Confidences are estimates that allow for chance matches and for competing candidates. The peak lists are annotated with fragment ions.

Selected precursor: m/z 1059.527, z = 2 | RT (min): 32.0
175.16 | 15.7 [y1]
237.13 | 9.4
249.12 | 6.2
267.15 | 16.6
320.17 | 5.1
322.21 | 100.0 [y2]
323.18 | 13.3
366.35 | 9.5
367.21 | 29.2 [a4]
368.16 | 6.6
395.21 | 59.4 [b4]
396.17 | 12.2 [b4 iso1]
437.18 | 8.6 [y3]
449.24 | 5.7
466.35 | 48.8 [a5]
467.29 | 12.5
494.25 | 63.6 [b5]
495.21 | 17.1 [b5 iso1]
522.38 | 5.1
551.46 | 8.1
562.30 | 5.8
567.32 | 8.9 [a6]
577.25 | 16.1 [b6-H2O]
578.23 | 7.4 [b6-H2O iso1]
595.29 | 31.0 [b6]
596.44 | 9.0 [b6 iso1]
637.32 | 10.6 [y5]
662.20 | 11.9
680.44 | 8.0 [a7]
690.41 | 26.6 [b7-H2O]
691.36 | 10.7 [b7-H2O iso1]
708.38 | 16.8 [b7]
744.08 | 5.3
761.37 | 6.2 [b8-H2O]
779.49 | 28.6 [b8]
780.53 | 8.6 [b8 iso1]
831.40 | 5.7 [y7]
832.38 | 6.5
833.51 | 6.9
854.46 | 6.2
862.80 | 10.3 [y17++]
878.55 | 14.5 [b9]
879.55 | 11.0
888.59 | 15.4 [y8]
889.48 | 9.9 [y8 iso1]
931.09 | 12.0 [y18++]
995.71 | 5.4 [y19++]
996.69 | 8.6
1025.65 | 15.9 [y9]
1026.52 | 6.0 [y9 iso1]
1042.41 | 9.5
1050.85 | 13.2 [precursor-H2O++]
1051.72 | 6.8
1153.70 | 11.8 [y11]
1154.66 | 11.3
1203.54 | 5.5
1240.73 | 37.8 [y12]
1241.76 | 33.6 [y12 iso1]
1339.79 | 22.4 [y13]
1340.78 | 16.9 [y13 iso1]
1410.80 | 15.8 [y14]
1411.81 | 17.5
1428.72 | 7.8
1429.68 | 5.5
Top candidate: GAEHVTIAVSGAHGGHTVDFR
Estimated confidence: almost certain, 99%
Calculated mass: 2117.0402 Da; Bond coverage: 16 of 20; Source protein: Flavin-containing monooxygenase FMO (MSMEI_1641, I7FGZ2); Position in protein: 228-248; Taxon: Mycolicibacterium smegmatis; Observed mass: 2117.039 Da; Stretches of unproven order: G1-A2, G11-A12, G15-H16, T17-V18

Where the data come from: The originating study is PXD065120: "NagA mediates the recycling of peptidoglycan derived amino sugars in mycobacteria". The sample was taken from Mycolicibacterium smegmatis. Conditions of this sample: material: whole cells; medium: Middlebrook 7H9; time: mid-exponential phase (OD600 0.8); genotype: wild type. Protease: trypsin. The measurements were made on Orbitrap Fusion. The fragment scans are low resolution (about ±0.5 m/z).